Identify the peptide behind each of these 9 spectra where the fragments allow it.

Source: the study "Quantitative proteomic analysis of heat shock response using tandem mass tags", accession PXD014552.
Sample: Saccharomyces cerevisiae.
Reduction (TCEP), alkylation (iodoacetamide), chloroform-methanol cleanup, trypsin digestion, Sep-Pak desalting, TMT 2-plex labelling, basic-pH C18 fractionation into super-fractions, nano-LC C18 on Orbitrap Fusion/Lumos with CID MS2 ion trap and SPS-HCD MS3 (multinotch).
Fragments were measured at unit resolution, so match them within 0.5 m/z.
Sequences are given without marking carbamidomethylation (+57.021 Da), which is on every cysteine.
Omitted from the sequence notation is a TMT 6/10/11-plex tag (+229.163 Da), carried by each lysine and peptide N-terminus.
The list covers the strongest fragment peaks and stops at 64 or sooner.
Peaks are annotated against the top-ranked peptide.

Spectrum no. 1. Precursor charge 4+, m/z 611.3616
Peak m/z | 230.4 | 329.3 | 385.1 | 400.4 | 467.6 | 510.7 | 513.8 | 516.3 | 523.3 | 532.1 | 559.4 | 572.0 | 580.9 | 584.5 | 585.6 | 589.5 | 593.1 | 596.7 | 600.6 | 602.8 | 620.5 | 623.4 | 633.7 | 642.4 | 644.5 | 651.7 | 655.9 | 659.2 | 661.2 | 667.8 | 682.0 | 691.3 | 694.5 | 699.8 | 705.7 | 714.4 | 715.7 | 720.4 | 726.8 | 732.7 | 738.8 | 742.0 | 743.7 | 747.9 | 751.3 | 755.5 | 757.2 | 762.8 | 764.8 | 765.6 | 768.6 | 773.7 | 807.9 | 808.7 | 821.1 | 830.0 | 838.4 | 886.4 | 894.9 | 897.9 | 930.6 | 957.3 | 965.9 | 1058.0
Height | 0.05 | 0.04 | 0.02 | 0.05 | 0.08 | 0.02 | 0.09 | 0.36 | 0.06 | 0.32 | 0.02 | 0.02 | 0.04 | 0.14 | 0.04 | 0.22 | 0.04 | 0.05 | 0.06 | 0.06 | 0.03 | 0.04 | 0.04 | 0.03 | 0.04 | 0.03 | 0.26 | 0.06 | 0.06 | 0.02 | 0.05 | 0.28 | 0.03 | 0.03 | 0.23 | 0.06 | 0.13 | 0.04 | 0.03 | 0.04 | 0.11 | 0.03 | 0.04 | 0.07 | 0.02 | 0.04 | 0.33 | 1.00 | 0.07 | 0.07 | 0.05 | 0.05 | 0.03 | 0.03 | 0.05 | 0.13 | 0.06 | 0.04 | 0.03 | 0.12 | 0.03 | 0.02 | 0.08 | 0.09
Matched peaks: {"y5 2+": 467.6, "y6 2+": 532.1, "y7 2+": 589.5, "y8 2+": 667.8, "y10 2+": 773.7, "y10 3+": 516.3, "y11 2+": 838.4, "y12 2+": 894.9, "y14 2+": 965.9, "y16 2+": 1058.0, "y16 3+": 705.7, "b3": 513.8, "b4": 584.5, "b7": 897.9, "b10 2+": 633.7, "b11 2+": 691.3, "b16 3+": 757.2, "b4 13C": 585.6}
Ranked matches:
1) VAIAALEVIRDEKLCQR	firm
Monoisotopic mass: 2441.4194 Da; Mass error: -0.9 ppm; Species: Saccharomyces cerevisiae; Observed mass: 2441.417 Da

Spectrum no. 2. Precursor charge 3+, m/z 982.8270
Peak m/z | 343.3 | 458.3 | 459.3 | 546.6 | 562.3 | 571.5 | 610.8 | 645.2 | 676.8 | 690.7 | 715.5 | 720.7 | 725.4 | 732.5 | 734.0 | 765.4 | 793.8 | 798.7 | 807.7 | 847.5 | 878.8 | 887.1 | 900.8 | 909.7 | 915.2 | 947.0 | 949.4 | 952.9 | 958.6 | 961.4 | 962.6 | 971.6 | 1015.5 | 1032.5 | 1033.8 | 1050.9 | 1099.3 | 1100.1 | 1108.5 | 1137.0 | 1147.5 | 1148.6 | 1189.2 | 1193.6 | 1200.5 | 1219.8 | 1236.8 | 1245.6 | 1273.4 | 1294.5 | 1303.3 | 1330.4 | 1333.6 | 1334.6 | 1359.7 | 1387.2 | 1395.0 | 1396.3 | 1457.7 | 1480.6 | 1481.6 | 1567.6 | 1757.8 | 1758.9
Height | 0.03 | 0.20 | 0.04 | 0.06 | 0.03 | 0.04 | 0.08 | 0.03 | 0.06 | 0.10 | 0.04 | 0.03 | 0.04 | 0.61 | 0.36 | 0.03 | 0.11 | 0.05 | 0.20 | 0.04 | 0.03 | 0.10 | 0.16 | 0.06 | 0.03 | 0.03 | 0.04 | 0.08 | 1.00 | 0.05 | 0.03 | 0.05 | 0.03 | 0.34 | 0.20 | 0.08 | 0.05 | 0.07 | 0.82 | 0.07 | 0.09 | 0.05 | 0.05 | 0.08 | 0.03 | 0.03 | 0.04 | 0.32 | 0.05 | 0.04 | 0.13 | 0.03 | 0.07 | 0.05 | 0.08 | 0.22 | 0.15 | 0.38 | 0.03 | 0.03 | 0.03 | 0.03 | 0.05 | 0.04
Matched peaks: {"y4": 562.3, "y6": 732.5, "y7": 847.5, "y8": 961.4, "y9": 1032.5, "y10": 1147.5, "y11": 1333.6, "y12": 1480.6, "y13": 1567.6, "y18 2+": 1245.6, "b1": 343.3, "b2": 458.3, "b3": 571.5, "b5 2+": 546.6, "b6": 1219.8, "b6 2+": 610.8, "b7 2+": 690.7, "b8 2+": 734.0, "b9 2+": 807.7, "b10 2+": 900.8, "b13 2+": 1050.9, "b14 2+": 1108.5, "b15 2+": 1137.0, "b16 2+": 1193.6, "b19 2+": 1387.2, "y6-NH3": 715.5, "y9-NH3": 1015.5, "b2 13C": 459.3, "y8 13C": 962.6, "y10 13C": 1148.6, "y11 13C": 1334.6, "y12 13C": 1481.6}
Ranked matches:
1) LDLYKQCSFWDANDGLCLNR	firm
Monoisotopic mass: 2945.4570 Da; Mass error: +0.7 ppm; Species: Saccharomyces cerevisiae; Observed mass: 2945.459 Da

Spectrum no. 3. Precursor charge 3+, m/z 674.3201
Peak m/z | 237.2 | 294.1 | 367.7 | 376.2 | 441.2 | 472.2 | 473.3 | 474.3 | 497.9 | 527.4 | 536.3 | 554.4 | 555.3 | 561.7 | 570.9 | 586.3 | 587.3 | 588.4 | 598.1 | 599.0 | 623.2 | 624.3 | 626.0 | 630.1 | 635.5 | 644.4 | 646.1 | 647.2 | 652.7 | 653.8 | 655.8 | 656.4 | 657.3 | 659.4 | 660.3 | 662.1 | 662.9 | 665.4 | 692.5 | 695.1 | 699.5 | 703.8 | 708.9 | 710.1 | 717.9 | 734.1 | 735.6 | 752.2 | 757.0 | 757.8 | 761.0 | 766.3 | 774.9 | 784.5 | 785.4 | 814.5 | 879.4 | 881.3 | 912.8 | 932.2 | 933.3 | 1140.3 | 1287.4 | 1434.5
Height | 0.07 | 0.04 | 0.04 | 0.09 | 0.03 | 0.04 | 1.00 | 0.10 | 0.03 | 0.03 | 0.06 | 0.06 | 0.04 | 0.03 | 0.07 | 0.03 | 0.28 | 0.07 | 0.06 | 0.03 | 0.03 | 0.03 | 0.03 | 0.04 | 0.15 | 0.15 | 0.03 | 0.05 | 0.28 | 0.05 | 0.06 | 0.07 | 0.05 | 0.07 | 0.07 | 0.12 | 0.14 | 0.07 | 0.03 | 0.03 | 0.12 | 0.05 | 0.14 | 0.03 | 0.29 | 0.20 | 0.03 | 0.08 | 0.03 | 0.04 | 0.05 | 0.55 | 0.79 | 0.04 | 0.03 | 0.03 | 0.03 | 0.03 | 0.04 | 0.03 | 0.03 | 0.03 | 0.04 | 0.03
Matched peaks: no assignments
Ranked matches: unknown
Observed mass: 2019.938 Da

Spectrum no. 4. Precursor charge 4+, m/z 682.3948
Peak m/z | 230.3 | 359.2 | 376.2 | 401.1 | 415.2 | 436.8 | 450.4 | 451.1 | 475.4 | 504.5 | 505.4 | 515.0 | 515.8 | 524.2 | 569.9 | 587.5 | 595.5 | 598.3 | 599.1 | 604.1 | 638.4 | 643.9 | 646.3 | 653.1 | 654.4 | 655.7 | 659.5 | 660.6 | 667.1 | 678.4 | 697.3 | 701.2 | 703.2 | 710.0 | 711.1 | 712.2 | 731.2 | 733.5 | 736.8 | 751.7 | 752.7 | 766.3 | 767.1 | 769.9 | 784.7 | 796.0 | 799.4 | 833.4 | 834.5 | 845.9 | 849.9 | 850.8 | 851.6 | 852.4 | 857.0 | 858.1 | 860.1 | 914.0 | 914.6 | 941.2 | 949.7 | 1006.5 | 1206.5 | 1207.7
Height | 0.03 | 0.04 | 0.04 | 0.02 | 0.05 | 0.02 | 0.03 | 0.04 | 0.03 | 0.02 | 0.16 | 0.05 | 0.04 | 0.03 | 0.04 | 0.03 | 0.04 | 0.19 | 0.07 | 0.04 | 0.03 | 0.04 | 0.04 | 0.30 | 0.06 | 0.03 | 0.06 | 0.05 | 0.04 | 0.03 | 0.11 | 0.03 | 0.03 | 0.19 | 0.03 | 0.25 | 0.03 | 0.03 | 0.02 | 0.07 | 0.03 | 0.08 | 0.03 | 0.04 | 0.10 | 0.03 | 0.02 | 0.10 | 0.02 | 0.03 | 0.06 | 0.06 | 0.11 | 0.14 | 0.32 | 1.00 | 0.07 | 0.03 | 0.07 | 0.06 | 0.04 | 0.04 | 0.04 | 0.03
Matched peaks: {"y1": 376.2, "y2": 733.5, "y4 2+": 505.4, "y6 2+": 598.3, "y8 2+": 712.2, "y11 2+": 914.0, "y12 2+": 949.7, "b7 2+": 653.1, "b8 2+": 710.0, "b14 3+ or y14-NH3 3+": 784.7}
Ranked matches:
1) EKLAECDNIGEYIKK	firm
Monoisotopic mass: 2725.5496 Da; Mass error: +0.2 ppm; Species: Saccharomyces cerevisiae; Observed mass: 2725.550 Da

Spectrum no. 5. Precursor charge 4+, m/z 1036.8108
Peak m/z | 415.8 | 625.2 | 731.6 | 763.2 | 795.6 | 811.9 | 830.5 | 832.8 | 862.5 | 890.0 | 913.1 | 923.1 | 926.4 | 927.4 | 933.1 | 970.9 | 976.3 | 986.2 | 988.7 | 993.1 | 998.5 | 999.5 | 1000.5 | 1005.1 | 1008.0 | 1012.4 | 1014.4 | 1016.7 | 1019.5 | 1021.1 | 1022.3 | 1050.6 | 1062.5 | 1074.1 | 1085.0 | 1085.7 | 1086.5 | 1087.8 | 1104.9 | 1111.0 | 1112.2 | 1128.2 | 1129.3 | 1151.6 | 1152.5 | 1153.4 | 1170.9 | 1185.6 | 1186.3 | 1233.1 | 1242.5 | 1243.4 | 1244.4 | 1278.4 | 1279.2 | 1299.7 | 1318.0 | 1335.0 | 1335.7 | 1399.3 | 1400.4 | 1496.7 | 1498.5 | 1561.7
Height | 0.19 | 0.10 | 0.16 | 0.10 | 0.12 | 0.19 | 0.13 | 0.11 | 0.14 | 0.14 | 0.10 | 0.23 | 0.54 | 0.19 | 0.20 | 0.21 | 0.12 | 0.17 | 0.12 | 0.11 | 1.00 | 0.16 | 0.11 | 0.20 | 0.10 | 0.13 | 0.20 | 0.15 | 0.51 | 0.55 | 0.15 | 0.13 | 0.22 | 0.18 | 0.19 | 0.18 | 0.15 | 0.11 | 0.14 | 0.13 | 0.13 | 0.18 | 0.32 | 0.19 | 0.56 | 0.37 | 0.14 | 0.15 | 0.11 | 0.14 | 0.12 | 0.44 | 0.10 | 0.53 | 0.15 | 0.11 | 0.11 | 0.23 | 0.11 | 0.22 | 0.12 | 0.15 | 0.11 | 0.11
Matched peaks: no assignments
Ranked matches: no peptide assigned
Observed mass: 4143.214 Da

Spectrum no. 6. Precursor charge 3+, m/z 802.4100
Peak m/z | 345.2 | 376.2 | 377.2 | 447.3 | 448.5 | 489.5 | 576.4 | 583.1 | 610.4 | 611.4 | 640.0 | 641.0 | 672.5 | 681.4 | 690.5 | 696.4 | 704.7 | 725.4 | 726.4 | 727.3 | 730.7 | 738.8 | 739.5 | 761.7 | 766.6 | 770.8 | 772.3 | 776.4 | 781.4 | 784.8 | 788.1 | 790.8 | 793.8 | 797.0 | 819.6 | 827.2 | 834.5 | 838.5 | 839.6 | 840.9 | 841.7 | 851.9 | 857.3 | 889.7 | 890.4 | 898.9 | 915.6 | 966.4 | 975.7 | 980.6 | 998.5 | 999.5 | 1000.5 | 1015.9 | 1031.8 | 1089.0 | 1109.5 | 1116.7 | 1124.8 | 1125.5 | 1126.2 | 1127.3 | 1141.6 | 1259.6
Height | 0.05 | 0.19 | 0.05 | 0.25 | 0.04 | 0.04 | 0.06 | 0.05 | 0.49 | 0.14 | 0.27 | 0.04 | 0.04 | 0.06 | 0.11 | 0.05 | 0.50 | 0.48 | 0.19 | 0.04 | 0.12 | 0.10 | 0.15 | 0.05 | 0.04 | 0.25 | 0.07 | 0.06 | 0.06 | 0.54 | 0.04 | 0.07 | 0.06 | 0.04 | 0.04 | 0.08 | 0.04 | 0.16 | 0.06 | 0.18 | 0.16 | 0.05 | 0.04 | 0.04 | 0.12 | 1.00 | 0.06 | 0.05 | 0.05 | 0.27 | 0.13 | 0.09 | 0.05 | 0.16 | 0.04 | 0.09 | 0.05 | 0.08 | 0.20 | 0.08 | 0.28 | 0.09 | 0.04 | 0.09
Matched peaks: {"y1": 376.2, "y2": 447.3, "y3": 610.4, "y4": 725.4, "y5": 838.5, "y6": 998.5, "b8 2+": 640.0, "b9 2+": 704.7, "b10 2+": 784.8, "b11 2+": 840.9, "b12 2+": 898.9, "b14 2+": 1015.9, "y7-H2O": 1109.5, "y1 13C": 377.2, "y2 13C": 448.5, "y3 13C": 611.4, "y5 13C": 839.6}
Ranked matches:
1) RIMINCFNECIDYAK	firm
Monoisotopic mass: 2404.2107 Da; Mass error: -1.1 ppm; Species: Saccharomyces cerevisiae; Observed mass: 2404.208 Da

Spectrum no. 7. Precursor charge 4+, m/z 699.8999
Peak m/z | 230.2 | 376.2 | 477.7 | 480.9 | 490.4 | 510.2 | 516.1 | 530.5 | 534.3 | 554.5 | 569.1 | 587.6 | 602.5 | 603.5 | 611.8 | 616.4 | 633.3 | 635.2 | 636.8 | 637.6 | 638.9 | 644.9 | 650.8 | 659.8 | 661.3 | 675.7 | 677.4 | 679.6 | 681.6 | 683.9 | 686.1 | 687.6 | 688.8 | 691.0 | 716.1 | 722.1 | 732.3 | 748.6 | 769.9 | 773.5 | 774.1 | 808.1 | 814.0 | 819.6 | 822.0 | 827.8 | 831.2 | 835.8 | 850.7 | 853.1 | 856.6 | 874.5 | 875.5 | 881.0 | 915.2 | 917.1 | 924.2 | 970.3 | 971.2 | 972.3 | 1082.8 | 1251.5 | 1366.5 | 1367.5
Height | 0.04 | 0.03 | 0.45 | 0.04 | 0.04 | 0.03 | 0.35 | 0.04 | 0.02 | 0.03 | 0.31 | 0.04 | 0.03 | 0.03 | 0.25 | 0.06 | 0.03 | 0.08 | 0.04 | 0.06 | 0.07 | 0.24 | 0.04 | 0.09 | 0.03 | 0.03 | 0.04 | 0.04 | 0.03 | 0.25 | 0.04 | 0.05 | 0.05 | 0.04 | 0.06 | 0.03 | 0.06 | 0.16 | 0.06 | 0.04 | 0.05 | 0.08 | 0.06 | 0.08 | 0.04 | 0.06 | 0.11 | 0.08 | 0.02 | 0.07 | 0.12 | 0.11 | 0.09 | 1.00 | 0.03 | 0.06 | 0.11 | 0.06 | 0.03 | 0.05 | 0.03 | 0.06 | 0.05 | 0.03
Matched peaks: {"y1": 376.2, "y2": 490.4, "y3": 603.5, "y4 2+": 480.9, "y5 2+": 659.8, "y8 2+": 831.2, "y9 2+": 881.0, "y10 2+": 924.2, "y13 2+": 1082.8, "b3": 534.3, "b4": 633.3, "b5": 748.6, "b6": 819.6, "b9 2+": 569.1, "b10": 1251.5, "b11": 1366.5, "b16 3+": 808.1, "b3-H2O": 516.1, "b11 2+ or y12 3+": 683.9, "b11 13C": 1367.5}
Ranked matches:
1) SCGVDAMSVDDLKKLNK	firm
Monoisotopic mass: 2795.5697 Da; Mass error: +0.3 ppm; Observed mass: 2795.570 Da

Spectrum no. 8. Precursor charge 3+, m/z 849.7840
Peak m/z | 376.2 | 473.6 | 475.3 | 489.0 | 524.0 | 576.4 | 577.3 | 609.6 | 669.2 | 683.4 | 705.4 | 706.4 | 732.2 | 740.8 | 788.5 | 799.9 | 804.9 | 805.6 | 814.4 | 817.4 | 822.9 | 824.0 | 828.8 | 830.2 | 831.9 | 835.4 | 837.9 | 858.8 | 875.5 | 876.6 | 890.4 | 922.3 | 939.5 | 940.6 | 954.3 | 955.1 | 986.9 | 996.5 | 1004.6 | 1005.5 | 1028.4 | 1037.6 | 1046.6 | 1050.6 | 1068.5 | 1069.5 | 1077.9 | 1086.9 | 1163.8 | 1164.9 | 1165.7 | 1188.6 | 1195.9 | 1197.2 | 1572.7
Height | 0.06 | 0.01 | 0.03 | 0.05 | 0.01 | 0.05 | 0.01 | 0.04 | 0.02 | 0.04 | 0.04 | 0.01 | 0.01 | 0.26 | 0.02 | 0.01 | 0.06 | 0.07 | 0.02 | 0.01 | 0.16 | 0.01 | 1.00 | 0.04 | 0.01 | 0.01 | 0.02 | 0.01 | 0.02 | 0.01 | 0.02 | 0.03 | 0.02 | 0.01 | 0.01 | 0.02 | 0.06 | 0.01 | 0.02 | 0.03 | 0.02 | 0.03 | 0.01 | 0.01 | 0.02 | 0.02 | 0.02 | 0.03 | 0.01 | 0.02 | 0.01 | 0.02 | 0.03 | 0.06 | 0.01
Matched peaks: {"y1": 376.2, "y2": 475.3, "y3": 576.4, "y4": 705.4, "y7": 1068.5, "b8 2+": 683.4, "b9 2+": 740.8, "b10 2+": 804.9, "y3 13C": 577.3, "y4 13C": 706.4, "y7 13C": 1069.5}
Ranked matches:
1) WKATTGNFDESM[Oxidation]ETVK	firm
Monoisotopic mass: 2546.3295 Da; Mass error: +0.3 ppm; Species: Saccharomyces cerevisiae; Observed mass: 2546.330 Da

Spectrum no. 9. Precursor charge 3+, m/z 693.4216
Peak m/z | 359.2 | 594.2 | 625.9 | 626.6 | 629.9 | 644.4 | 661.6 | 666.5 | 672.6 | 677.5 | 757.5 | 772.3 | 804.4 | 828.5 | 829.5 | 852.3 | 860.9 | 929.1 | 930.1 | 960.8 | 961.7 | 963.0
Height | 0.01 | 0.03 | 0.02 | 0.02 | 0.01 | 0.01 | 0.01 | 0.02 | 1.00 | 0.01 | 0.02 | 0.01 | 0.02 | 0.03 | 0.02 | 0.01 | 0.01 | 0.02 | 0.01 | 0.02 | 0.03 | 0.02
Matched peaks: no assignments
Ranked matches: no peptide assigned
Observed mass: 2077.243 Da